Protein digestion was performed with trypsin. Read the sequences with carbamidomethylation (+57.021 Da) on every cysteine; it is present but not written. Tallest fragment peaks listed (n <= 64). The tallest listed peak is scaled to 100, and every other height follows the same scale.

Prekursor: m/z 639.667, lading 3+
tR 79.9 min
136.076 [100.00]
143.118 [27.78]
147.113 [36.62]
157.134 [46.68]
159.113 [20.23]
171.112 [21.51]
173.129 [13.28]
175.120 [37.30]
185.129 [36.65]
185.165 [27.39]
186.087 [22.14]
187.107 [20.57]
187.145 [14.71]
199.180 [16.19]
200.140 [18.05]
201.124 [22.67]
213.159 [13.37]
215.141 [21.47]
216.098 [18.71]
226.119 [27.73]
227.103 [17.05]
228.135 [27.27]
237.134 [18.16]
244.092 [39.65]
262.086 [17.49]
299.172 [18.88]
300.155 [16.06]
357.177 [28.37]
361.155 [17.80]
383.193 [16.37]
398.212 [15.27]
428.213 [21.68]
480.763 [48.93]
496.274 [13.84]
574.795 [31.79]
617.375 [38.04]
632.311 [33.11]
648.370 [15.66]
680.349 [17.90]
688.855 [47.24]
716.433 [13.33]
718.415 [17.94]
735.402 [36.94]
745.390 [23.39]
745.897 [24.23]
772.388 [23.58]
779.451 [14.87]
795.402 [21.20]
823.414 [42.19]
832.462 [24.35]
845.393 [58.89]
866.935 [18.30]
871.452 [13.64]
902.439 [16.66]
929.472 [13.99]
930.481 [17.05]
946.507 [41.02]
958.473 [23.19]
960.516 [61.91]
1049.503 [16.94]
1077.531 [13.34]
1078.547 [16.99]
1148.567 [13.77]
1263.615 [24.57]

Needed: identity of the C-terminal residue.
Arginine, R.

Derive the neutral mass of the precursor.
Multiplying (m/z − 1.00728) by 3 gives a neutral mass of 1915.979 Da.

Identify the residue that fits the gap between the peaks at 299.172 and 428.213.
The separation is 129.041, consistent with glutamate (E) at residue mass 129.043.

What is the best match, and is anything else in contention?
LANELLDAMNNTGASVKR - 0.99

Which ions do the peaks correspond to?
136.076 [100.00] [?]
143.118 [27.78] [?]
147.113 [36.62] [?]
157.134 [46.68] [a2]
159.113 [20.23] [?]
171.112 [21.51] [?]
173.129 [13.28] [?]
175.120 [37.30] [y1]
185.129 [36.65] [b2]
185.165 [27.39] [?]
186.087 [22.14] [?]
187.107 [20.57] [?]
187.145 [14.71] [?]
199.180 [16.19] [?]
200.140 [18.05] [?]
201.124 [22.67] [?]
213.159 [13.37] [?]
215.141 [21.47] [?]
216.098 [18.71] [int GAS]
226.119 [27.73] [?]
227.103 [17.05] [?]
228.135 [27.27] [?]
237.134 [18.16] [?]
244.092 [39.65] [?]
262.086 [17.49] [?]
299.172 [18.88] [b3]
300.155 [16.06] [int LDA]
357.177 [28.37] [int NEL]
361.155 [17.80] [?]
383.193 [16.37] [?]
398.212 [15.27] [?]
428.213 [21.68] [b4]
480.763 [48.93] [?]
496.274 [13.84] [?]
574.795 [31.79] [y11²⁺]
617.375 [38.04] [y6]
632.311 [33.11] [y12²⁺]
648.370 [15.66] [?]
680.349 [17.90] [y13-NH3²⁺]
688.855 [47.24] [y13²⁺]
716.433 [13.33] [?]
718.415 [17.94] [y7]
735.402 [36.94] [?]
745.390 [23.39] [y14²⁺]
745.897 [24.23] [y14²⁺ iso1]
772.388 [23.58] [?]
779.451 [14.87] [?]
795.402 [21.20] [?]
823.414 [42.19] [b8-NH3]
832.462 [24.35] [y8]
845.393 [58.89] [?]
866.935 [18.30] [y16²⁺]
871.452 [13.64] [?]
902.439 [16.66] [y17²⁺]
929.472 [13.99] [y9-NH3]
930.481 [17.05] [?]
946.507 [41.02] [y9]
958.473 [23.19] [?]
960.516 [61.91] [?]
1049.503 [16.94] [?]
1077.531 [13.34] [y10]
1078.547 [16.99] [?]
1148.567 [13.77] [y11]
1263.615 [24.57] [y12]

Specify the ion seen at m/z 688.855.
That's y13²⁺ at m/z 688.855, in other words the last 13 residues (LDAMNNTGASVKR), charge 2+.

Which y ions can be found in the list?
y1, y6, y7, y8, y9, y10, y11, y12, y13, y14, y16 and y17.